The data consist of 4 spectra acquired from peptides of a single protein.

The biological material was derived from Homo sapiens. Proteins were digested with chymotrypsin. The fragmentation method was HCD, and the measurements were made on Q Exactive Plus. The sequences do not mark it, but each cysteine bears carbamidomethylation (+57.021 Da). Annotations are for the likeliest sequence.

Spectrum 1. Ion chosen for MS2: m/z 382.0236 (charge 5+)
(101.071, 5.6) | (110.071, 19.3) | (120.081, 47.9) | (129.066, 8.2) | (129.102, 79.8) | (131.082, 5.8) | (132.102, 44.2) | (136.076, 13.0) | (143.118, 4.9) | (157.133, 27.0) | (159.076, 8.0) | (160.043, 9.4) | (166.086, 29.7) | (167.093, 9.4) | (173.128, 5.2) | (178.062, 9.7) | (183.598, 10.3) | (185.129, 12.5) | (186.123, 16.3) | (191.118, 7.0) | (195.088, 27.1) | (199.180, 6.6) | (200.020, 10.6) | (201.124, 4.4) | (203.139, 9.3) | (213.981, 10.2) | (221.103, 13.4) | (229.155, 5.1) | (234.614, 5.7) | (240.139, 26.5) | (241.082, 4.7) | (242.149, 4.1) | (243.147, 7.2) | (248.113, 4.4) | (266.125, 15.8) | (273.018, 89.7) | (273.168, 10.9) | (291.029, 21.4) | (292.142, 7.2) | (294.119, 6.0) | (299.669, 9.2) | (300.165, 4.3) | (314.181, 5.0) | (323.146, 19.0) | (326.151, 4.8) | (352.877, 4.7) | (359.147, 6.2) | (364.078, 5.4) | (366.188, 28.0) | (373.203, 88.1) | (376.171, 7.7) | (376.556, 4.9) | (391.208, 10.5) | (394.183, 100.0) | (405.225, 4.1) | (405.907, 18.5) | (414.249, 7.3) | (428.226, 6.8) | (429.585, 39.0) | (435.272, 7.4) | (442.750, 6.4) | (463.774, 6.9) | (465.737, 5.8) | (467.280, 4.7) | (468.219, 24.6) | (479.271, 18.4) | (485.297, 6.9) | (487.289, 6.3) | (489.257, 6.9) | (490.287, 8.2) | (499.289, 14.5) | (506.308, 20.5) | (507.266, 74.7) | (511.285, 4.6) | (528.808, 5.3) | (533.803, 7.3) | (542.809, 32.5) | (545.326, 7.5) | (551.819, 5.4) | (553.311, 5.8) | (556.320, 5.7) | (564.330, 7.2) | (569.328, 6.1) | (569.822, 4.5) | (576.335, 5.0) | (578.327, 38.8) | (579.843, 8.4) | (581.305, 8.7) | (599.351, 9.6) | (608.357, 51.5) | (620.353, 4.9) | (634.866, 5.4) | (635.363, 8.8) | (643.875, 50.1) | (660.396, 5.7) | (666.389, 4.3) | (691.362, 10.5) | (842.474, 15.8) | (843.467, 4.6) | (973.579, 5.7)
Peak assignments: 110.071 = H immonium, 132.102 = y(1), 167.093 = a(2), 185.129 = y(2)-18, 195.088 = b(2), 203.139 = y(2), 242.149 = internal GAI, 243.147 = internal GGK, 248.113 = b(3)-18, 266.125 = b(3), 300.165 = internal GGKG, 314.181 = internal AGGK, 323.146 = b(4), 366.188 = a(5), 376.171 = b(5)-18, 394.183 = b(5), 405.907 = y(13)^3, 429.585 = y(14)^3, 467.280 = y(15)^3, 479.271 = a(6), 487.289 = y(10)^2, 489.257 = b(6)-18, 507.266 = b(6), 579.843 = y(12)^2, 599.351 = y(13)-18^2, 608.357 = y(13)^2, 620.353 = b(7), 634.866 = y(14)-18^2, 635.363 = y(14)-17^2, 643.875 = y(14)^2, 660.396 = y(6)
Best hit: GHAGAIIAGGKGGAKEKISAL
Certainty: 0.99
Competing matches: -

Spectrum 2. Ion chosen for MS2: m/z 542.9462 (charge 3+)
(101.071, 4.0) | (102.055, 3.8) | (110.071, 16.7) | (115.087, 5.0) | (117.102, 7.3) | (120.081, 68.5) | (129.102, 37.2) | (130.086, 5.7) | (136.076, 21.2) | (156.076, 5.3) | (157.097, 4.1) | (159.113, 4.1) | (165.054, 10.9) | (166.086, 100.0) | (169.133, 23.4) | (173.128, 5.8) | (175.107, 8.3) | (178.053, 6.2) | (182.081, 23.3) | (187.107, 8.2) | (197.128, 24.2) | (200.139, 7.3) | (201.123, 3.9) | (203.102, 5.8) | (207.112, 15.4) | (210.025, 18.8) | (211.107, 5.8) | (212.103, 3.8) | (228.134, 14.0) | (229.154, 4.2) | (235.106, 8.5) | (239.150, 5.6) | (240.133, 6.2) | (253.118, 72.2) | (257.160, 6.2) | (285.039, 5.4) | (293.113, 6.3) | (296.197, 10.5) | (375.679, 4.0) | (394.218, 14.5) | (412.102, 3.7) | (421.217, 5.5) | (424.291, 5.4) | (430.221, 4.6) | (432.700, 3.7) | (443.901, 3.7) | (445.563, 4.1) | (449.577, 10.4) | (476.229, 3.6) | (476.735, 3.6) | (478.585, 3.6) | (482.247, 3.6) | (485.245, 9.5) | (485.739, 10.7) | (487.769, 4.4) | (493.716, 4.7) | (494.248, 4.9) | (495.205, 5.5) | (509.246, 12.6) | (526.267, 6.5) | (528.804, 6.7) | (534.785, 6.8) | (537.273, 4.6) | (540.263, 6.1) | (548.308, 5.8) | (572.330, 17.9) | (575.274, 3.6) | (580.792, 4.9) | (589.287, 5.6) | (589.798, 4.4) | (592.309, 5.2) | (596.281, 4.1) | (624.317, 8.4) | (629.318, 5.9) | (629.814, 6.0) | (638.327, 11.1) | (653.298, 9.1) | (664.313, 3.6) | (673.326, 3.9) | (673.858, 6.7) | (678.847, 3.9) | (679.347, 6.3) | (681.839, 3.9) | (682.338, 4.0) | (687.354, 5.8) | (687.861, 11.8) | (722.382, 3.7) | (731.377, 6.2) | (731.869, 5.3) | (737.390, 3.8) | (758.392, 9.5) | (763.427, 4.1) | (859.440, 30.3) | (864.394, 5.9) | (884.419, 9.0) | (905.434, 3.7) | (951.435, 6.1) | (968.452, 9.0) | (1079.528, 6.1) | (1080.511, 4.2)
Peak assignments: 101.071 = Q immonium, 110.071 = H immonium, 120.081 = b(2)-18^2, 159.113 = internal VS-28, 166.086 = y(1), 169.133 = internal PV-28, 187.107 = internal VS, 197.128 = internal PV, 212.103 = internal PN, 235.106 = y(2)-18, 239.150 = b(2)-18, 240.133 = b(2)-17, 253.118 = y(2), 257.160 = b(2), 296.197 = internal PVV, 375.679 = b(7)^2, 394.218 = b(3), 424.291 = internal KPVV, 432.700 = b(8)^2, 487.769 = y(9)^2, 509.246 = b(4), 537.273 = p-17^3, 540.263 = b(10)^2, 548.308 = y(5), 596.281 = b(5), 629.318 = b(12)-18^2, 629.814 = b(12)-17^2, 638.327 = b(12)^2, 653.298 = b(6), 678.847 = b(13)-18^2, 679.347 = b(13)-17^2, 687.861 = b(13)^2, 731.377 = b(14)^2, 763.427 = y(7), 864.394 = b(8), 951.435 = b(9), 1079.528 = b(10)
Best hit: KQHN[Deamidated]SGPNSKPVVSF
Certainty: 0.99
Competing matches: -

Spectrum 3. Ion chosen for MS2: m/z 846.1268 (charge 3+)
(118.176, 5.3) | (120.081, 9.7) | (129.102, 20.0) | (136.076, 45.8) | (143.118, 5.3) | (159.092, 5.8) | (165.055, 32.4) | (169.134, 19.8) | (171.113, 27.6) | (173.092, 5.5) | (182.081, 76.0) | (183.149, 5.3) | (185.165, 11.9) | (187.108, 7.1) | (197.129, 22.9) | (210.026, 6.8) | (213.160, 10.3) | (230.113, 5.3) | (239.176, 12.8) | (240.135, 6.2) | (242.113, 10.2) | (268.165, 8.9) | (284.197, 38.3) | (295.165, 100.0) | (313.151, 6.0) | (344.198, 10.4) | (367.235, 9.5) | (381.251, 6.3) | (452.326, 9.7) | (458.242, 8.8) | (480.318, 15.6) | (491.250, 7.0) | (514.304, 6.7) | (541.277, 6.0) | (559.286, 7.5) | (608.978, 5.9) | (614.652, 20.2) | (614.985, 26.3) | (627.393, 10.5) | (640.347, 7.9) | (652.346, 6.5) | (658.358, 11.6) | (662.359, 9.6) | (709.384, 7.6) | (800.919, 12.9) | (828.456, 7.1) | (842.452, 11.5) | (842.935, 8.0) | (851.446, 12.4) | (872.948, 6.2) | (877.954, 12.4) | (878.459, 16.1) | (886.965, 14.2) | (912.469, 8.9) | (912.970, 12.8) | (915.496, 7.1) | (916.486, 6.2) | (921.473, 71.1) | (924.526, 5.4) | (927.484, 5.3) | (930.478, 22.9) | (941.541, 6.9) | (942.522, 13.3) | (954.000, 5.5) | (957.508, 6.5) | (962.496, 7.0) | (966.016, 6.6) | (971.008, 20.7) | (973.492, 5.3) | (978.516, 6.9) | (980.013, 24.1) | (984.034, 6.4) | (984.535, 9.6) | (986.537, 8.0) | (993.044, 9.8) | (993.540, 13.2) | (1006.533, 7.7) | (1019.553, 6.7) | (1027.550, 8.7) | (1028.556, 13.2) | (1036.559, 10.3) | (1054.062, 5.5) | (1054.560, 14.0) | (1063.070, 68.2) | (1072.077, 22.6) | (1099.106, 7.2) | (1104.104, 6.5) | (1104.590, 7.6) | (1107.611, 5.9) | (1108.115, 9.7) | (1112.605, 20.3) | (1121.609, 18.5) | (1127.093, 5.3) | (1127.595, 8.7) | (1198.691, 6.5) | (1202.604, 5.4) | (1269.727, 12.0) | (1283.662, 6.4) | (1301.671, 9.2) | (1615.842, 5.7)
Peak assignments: 120.081 = F immonium, 136.076 = Y immonium, 143.118 = a(2), 169.134 = internal PV-28, 171.113 = b(2), 173.092 = internal AT, 182.081 = y(1), 185.165 = internal VI-28, 187.108 = internal SV, 197.129 = internal PV, 213.160 = internal VI, 230.113 = internal QT, 268.165 = internal GLP, 284.197 = b(3), 295.165 = y(2), 344.198 = internal PVF, 367.235 = internal GLPV, 381.251 = b(4), 452.326 = a(5), 458.242 = internal PVFN, 480.318 = b(5), 559.286 = internal PVFNT, 627.393 = b(6), 658.358 = internal PVFNTV, 924.526 = b(9)-17, 941.541 = b(9), 942.522 = b(18)^2, 984.034 = b(19)-18^2, 984.535 = b(19)-17^2, 993.044 = b(19)^2, 993.540 = b(19)^2+i, 1019.553 = b(20)-18^2, 1028.556 = b(20)^2, 1063.070 = b(21)-18^2, 1072.077 = b(21)^2, 1112.605 = b(22)-18^2, 1121.609 = b(22)^2, 1127.093 = y(21)^2, 1127.595 = y(21)^2+i, 1198.691 = b(11), 1269.727 = b(12)
Best hit: LGLPVFNTVKEAKEQTGATASVIY
Certainty: 0.99
Competing matches: -

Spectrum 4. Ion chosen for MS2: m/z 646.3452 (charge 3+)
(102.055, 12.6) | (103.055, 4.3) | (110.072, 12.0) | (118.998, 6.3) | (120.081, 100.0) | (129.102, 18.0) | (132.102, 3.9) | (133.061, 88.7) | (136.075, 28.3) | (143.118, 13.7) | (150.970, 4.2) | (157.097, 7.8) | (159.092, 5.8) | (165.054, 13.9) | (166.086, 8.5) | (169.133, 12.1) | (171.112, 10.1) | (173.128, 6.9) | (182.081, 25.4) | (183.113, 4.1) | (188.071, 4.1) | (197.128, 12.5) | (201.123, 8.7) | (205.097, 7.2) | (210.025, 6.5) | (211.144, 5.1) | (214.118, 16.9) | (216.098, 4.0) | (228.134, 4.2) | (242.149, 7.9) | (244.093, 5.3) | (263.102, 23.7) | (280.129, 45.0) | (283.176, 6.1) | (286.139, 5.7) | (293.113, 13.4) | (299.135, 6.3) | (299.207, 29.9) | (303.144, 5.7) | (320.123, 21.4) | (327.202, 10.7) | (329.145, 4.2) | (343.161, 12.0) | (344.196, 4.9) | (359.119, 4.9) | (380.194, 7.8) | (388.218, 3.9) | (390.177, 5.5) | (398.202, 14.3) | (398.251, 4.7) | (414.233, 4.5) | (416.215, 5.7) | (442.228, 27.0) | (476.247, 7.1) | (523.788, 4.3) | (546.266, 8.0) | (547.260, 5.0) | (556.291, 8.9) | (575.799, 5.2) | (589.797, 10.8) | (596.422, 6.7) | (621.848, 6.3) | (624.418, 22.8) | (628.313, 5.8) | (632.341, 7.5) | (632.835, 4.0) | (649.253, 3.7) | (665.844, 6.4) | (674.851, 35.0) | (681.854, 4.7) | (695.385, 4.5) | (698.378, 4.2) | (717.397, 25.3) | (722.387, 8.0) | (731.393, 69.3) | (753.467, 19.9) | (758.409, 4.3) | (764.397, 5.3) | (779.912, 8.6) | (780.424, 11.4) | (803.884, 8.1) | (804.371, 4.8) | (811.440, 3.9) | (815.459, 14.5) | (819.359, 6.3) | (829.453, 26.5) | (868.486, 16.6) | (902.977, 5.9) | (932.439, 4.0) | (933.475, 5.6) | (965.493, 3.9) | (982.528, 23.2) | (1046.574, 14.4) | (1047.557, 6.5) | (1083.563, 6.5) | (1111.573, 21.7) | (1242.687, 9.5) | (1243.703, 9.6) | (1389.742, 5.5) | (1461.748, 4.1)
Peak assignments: 110.072 = H immonium, 120.081 = F immonium, 129.102 = a(2), 133.061 = y(1), 143.118 = internal LG-28, 157.097 = b(2), 169.133 = internal PV-28, 171.112 = internal LG, 197.128 = internal PV, 211.144 = internal LP, 214.118 = b(3), 216.098 = internal GGT, 263.102 = y(2)-17, 280.129 = y(2), 283.176 = internal PGK, 344.196 = internal PVF, 388.218 = a(5), 398.202 = b(5)-18, 416.215 = b(5), 476.247 = y(4), 589.797 = b(13)^2, 665.844 = b(15)-18^2, 674.851 = b(15)^2, 698.378 = b(8), 722.387 = b(16)-18^2, 731.393 = b(16)^2, 779.912 = b(17)^2, 829.453 = b(18)^2
Best hit: VGGTTPGKGGQTHLGLPVFN
Certainty: 0.99
Competing matches: -

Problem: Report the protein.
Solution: Succinate--CoA ligase [ADP/GDP-forming] subunit alpha, mitochondrial (SUCLG1, P53597).

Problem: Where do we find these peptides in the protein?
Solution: VGGTTPGKGGQTHLGLPVFN (83-102), LGLPVFNTVKEAKEQTGATASVIY (96-119), KQHNSGPNSKPVVSF (271-285), GHAGAIIAGGKGGAKEKISAL (298-318).

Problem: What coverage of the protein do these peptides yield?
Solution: 21% coverage, from 73 of 346 residues.